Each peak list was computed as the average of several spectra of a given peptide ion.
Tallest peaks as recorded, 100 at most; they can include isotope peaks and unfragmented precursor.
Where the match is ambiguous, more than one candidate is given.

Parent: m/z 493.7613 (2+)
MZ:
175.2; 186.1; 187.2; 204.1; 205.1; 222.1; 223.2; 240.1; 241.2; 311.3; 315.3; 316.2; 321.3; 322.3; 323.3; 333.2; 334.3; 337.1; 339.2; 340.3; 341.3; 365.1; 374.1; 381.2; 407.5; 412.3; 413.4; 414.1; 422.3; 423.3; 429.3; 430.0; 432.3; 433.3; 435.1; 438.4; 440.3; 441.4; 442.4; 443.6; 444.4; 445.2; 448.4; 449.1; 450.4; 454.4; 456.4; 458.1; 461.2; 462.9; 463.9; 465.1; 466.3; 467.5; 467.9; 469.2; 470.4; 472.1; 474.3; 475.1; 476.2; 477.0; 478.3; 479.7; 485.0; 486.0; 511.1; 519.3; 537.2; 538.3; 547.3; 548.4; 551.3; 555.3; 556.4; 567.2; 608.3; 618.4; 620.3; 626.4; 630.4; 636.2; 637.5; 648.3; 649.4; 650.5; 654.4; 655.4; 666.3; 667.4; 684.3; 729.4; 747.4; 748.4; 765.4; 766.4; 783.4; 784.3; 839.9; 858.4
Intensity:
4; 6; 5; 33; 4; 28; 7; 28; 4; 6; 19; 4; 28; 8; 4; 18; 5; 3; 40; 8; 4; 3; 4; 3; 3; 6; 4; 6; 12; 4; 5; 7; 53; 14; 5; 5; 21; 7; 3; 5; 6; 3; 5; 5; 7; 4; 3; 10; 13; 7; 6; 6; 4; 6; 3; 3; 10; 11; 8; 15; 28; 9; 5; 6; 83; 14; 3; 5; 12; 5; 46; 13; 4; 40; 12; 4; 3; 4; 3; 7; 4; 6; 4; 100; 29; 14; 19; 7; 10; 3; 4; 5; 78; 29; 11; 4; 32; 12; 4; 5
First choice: Q(-17.03)KVTDVEGK, probability 99%
Modified residues: cyclisation to pyroglutamate on Q1
Theoretical neutral mass: 985.5080 Da
Protein: Elongation factor G (fusA, P0A6M8)
Order taken from the database: Q1-K2, G8-K9
Peak labels: y2-H2O (186.1); y2 (204.1); b2-H2O (222.1); b2 (240.1); a3 (311.3); b3-H2O (321.3); y3 (333.2); b3 (339.2); b4-H2O (422.3); y4 (432.3); y4 isotope (433.3); b4 (440.3); b4 isotope (441.4); p-H2O(2+) (485.0); b5-H2O (537.2); y5 (547.3); y5 isotope (548.4); b5 (555.3); b5 isotope (556.4); y6 (648.3); y6 isotope (649.4); b6 (654.4); b6 isotope (655.4); y7-H2O (729.4); y7 (747.4); y7 isotope (748.4); b7-H2O (765.4); b7 (783.4); b7 isotope (784.3)

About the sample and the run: In terms of species, the sample is from Escherichia coli. Ions fragmented via CID. Fragment tolerance: 0.5 m/z.